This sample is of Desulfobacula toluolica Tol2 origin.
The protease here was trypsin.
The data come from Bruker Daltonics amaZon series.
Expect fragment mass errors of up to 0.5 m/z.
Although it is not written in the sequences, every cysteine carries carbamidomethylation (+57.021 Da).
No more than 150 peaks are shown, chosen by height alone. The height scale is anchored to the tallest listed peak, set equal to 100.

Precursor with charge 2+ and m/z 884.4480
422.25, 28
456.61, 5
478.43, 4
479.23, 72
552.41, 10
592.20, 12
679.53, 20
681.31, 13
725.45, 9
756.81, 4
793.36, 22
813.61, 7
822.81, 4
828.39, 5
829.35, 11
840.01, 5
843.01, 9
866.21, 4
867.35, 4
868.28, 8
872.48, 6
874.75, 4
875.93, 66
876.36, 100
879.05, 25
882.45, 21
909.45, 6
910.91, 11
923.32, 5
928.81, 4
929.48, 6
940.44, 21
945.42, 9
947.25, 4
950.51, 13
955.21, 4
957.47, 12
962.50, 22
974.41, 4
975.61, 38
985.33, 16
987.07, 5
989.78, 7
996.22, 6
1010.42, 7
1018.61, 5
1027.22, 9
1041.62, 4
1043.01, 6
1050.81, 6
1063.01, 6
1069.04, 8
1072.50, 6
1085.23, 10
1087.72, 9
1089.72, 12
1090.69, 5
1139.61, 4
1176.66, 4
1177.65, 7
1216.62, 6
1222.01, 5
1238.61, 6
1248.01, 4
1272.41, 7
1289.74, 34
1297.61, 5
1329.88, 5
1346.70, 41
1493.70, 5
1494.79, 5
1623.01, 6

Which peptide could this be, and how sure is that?
- DPLLLEFFNSLGFQK | 0.99

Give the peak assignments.
y3 422.25 | y4 479.23 | b5 552.41 | y5 592.20 | y6 679.53 | b6 681.31 | y7 793.36 | b7 828.39 | precursor-H2O^2 875.93 | precursor-NH3^2 876.36 | y8 940.44 | b8-H2O 957.47 | b8 975.61 | b9-NH3 1072.50 | y9 1087.72 | b9 1089.72 | b9 iso1 1090.69 | b10 1176.66 | y10 1216.62 | b11 1289.74 | b12 1346.70 | b13 1493.70 | b13 iso1 1494.79

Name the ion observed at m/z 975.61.
You are looking at b8 at m/z 975.61, which corresponds to the first 8 residues (DPLLLEFF), charge 1+.

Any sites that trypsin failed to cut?
There are none.

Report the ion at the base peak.
It is precursor-NH3^2 at m/z 876.36: the whole peptide after loss of ammonia.

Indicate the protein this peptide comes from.
BamK: predicted GCN5-related N-acetyltransferase, associated with benzoate catabolic cluster (bamK, K0NCX6), residues 126 to 140.